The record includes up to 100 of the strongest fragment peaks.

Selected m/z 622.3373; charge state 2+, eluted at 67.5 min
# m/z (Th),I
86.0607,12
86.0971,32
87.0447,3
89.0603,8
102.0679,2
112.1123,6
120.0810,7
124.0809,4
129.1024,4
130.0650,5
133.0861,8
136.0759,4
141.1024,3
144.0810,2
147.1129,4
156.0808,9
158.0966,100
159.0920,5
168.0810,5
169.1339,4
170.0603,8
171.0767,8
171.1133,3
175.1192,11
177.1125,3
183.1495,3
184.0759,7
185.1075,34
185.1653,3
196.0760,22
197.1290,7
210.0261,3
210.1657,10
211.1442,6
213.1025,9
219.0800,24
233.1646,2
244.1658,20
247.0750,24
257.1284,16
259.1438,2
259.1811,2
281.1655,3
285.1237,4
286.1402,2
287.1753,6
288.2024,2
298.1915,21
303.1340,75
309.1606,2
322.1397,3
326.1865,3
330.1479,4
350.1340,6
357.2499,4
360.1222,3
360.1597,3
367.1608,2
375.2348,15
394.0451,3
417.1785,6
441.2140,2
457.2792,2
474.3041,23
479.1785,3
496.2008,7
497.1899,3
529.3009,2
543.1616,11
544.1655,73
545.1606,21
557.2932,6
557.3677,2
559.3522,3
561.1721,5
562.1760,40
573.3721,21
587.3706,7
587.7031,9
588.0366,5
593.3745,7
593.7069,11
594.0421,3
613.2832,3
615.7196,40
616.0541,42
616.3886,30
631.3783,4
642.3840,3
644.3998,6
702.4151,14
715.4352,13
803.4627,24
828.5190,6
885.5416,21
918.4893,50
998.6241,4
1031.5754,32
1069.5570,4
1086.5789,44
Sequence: (+26.02)-WLDTEVVSLR
How sure: 85%
Close rivals: other, probability 15%
Calculated mass: 1242.6608 Da
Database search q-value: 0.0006
Source protein: Bifunctional arginine dihydrolase/ornithine cyclodeaminase ArgZ (argZ, P74535)
Location: 151-160
Observed mass: 1242.660 Da
Order not fixed by the main ion series: none
Peak annotations: 175.1192 = y1, 288.2024 = y2, 375.2348 = y3, 474.3041 = y4, 573.3721 = y5, 702.4151 = y6, 803.4627 = y7, 918.4893 = y8, 1031.5754 = y9, 213.1025 = b1, 326.1865 = b2, 441.2140 = b3, 1069.5570 = b9, 457.2792 = y4-NH3, 185.1075 = a1, 298.1915 = a2, 86.0971 = imm L/I, 159.0920 = imm W

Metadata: The sample analysed here came from Synechocystis sp. PCC 6803 substr. GT-I. Experimental condition: strain: PCC 6803 substrain GT-I; material: cells; medium: BG-11; setting: turbidostat photobioreactor, artificial day-night light regime, 7% CO2. The digest was prepared with trypsin. The peptide ions were fragmented by HCD; the mass spectrometer was Q Exactive HF.